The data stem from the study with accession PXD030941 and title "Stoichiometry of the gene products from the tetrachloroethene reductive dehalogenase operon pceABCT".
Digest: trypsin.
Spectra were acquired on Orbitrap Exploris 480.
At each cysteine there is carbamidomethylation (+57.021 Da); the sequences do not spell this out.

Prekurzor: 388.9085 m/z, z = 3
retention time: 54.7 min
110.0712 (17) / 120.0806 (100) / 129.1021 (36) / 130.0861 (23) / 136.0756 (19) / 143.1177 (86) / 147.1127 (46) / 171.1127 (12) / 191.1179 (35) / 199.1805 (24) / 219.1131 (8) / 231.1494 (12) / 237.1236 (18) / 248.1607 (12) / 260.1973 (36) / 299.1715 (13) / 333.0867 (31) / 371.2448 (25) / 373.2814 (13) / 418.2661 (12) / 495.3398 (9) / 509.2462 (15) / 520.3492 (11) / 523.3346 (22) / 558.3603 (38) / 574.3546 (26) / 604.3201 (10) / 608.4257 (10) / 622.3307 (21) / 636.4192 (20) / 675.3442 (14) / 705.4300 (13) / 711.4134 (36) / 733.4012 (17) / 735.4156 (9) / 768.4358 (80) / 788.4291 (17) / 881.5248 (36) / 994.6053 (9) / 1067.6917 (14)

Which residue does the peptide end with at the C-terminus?
Lysine, i.e. K.

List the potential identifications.
GIIIGHGGSLLK (very strong)

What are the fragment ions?
147.1127: y1, 260.1973: y2, 373.2814: y3, 574.3546: y6, 711.4134: y7, 768.4358: y8, 881.5248: y9, 994.6053: y10, 171.1127: b2, 129.1021: y1-H2O, 130.0861: y1-NH3, 143.1177: a2, 110.0712: immonium H

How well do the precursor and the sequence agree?
Error +0.9 ppm vs. calculated m/z 388.9082.

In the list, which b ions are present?
b2.

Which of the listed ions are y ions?
y1, y2, y3, y6, y7, y8, y9 and y10.